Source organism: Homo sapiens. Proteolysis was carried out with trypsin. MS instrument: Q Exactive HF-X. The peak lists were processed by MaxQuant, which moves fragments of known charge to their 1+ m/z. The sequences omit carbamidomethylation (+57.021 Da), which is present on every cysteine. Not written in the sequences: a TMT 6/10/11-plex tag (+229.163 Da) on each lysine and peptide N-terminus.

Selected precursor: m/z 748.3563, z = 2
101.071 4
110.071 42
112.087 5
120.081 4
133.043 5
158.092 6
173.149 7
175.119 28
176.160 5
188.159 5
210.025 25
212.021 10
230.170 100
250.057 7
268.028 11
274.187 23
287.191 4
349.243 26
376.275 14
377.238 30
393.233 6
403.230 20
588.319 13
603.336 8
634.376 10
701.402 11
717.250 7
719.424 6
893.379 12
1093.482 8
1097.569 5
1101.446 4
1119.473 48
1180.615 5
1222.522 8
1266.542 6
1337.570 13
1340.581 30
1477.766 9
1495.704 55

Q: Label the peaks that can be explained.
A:
| m/z | ion |
|---|---|
| 101.071 | imm. Q |
| 112.087 | imm. R-17 |
| 120.081 | imm. F |
| 133.043 | imm. C(cam) |
| 158.092 | y1-17 |
| 175.119 | y1 |
| 230.170 | cleaved tag |
| 274.187 | y2 |
| 349.243 | a1 |
| 377.238 | b1 |
| 403.230 | y3 |
| 603.336 | b3 |
| 717.250 | int(PESCQD) |
| 893.379 | y7 |
| 1093.482 | b7 |
| 1119.473 | y9 |
| 1222.522 | b8 |
| 1495.704 | parent |

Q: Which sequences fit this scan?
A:
1) FPESCQDEVR [0.99]

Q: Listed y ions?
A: y1, y2, y3, y7 and y9.

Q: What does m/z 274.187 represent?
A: The identity of the m/z 274.187 peak is y2: the last 2 residues (VR), charge 1+.